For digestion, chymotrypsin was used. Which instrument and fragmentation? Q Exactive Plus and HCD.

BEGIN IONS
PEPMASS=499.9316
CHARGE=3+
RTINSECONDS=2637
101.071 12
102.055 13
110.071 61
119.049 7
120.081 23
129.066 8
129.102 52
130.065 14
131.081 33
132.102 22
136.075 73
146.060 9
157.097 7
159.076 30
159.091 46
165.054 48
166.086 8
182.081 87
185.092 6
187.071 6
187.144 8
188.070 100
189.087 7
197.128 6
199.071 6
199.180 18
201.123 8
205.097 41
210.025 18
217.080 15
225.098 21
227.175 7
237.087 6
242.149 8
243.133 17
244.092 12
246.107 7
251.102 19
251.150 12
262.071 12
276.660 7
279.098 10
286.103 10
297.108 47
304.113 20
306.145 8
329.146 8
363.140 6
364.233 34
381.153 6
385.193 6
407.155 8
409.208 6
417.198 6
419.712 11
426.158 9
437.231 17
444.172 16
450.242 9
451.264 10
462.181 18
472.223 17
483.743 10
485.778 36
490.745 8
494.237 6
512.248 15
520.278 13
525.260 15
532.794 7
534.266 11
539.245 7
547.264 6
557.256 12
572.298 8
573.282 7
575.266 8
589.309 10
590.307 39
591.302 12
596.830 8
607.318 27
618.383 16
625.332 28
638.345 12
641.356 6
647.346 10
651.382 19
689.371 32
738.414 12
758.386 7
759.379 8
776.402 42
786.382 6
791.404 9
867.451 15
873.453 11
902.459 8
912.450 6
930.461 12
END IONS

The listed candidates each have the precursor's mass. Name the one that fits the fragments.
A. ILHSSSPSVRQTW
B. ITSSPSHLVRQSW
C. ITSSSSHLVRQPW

Final answer: A, ILHSSSPSVRQTW. Per candidate, the matched b and y ions number 14 for A, 3 for B and 2 for C.

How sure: 0.99
Identified fragments: 110.071 [immonium H]; 159.091 [immonium W]; 776.402 [y6]; 205.097 [y1]; 590.307 [y4]; 364.233 [b3]; 689.371 [y5]; 625.332 [b6]; 607.318 [b6-H2O]; 199.180 [a2]; 437.231 [y7(2+)]; 638.345 [b12-H2O(2+)]; 101.071 [immonium Q]; 873.453 [y7]; 647.346 [b12(2+)]; 451.264 [b4]; 791.404 [b8-H2O]; 306.145 [y2]; 596.830 [b11(2+)]; 759.379 [y6-NH3]; 572.298 [y4-H2O]; 227.175 [b2]; 532.794 [b10(2+)]; 758.386 [y6-H2O]; 573.282 [y4-NH3]